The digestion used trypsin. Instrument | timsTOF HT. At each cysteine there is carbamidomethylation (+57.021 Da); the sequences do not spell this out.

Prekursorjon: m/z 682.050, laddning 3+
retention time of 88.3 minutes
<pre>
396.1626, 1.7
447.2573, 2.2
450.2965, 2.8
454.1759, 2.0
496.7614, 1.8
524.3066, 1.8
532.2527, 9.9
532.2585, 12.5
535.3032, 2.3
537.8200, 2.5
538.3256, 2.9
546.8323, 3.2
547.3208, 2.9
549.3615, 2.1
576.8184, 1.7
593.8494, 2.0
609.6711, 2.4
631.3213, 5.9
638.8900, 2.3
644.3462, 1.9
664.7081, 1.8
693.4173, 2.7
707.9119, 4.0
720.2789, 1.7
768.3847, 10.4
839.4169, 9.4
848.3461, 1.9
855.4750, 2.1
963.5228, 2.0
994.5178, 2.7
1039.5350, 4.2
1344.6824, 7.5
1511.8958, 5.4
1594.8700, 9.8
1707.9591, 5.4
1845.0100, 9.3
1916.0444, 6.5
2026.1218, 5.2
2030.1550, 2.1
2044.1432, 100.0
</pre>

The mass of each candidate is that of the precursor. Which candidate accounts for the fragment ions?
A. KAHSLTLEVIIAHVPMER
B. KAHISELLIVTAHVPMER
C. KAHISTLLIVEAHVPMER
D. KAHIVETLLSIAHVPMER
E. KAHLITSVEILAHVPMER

KAHIVETLLSIAHVPMER, choice D. Matched b and y fragment ions: 9 for A, 11 for B, 9 for C, 13 for D and 10 for E.

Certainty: 99%
What each peak is: 532.2527 is y4; 537.8200 is b10-H2O 2+; 538.3256 is b10-H2O 2+ iso1; 546.8323 is b10 2+; 549.3615 is b5; 576.8184 is y10 2+; 631.3213 is y5; 638.8900 is b12 2+; 768.3847 is y6; 839.4169 is y7; 1039.5350 is y9; 1594.8700 is y14; 1707.9591 is y15; 1845.0100 is y16; 1916.0444 is y17; 2044.1432 is precursor